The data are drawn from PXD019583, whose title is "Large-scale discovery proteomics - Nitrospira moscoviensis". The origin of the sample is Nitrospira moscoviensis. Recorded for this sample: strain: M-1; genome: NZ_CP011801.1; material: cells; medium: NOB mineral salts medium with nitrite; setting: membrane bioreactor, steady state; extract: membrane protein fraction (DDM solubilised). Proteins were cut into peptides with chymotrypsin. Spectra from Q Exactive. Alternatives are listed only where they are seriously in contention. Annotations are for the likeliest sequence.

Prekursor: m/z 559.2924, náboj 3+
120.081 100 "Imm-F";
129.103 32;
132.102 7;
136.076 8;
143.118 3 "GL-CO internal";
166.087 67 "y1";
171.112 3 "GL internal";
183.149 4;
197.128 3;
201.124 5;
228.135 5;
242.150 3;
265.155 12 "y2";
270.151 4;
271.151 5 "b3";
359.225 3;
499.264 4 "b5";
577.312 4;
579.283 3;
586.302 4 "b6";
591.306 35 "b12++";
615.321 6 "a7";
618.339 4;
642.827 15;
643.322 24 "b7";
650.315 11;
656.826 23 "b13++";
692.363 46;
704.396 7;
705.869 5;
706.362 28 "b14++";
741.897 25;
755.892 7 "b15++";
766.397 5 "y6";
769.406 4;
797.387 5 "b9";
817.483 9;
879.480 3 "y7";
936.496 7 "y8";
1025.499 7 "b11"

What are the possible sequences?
{"GGREVSGPGLDRMVVF": "99%"}

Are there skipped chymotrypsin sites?
1: after L10.